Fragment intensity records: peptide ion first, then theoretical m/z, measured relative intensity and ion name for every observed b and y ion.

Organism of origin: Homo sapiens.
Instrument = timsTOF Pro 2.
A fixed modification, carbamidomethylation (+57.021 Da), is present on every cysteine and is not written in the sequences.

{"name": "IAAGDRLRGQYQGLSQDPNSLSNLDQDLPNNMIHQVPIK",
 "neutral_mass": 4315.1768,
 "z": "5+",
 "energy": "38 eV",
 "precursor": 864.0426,
 "x": [357.250, 456.318, 584.377, 601.325, 645.853, 665.355, 702.395, 721.436, 750.408, 759.909, 793.924, 823.938, 834.520, 853.500, 857.953, 881.451, 915.466, 937.993, 963.993, 995.015, 1021.014, 1038.531, 1064.530, 1095.073, 1121.072, 1138.589, 1164.588, 1193.646, 1195.610, 1221.610, 1290.699],
 "rel_int": [16, 17, 31, 26, 36, 37, 33, 27, 33, 33, 34, 38, 33, 12, 33, 38, 64, 8, 23, 25, 100, 33, 26, 31, 41, 20, 22, 17, 14, 35, 15],
 "label": ["y3+", "y4+", "y5+", "b11++", "y11++", "b12++", "y12++", "y6+", "b14++", "y13++", "b15++", "y14++", "y7+", "b8+", "b16++", "y15++", "b17++", "y16++", "b18++", "y17++", "b19++", "y18++", "b20++", "y19++", "b21++", "y20++", "b22++", "y10+", "y21++", "b23++", "y11+"]}

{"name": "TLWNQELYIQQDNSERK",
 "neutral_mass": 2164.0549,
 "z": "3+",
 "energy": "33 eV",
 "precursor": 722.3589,
 "x": [317.169, 401.218, 502.741, 559.283, 633.331, 643.320, 697.357, 748.358, 761.878, 772.362, 825.908, 876.417, 882.929, 885.446, 975.969, 1004.476, 1048.510, 1117.560, 1280.623],
 "rel_int": [44, 51, 54, 33, 23, 30, 30, 38, 100, 10, 50, 32, 30, 25, 52, 22, 25, 23, 11],
 "label": ["y5++", "b3+", "y8++", "y9++", "y5+", "b5+", "y11++", "y6+", "y12++", "b6+", "y13++", "y7+", "y14++", "b7+", "y15++", "y8+", "b8+", "y9+", "y10+"]}

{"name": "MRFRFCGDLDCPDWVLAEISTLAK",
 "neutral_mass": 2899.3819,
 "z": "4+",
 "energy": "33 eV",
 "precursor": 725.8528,
 "x": [432.282, 519.314, 632.398, 649.792, 729.807, 738.387, 761.440, 832.477, 835.847, 928.887, 945.562, 978.421, 1034.963, 1044.630, 1298.577],
 "rel_int": [51, 68, 48, 43, 83, 41, 17, 47, 89, 74, 68, 65, 100, 53, 70],
 "label": ["y4+", "y5+", "y6+", "b10++", "b11++", "b5+", "y7+", "y8+", "b13++", "b14++", "y9+", "b15++", "b16++", "y10+", "b10+"]}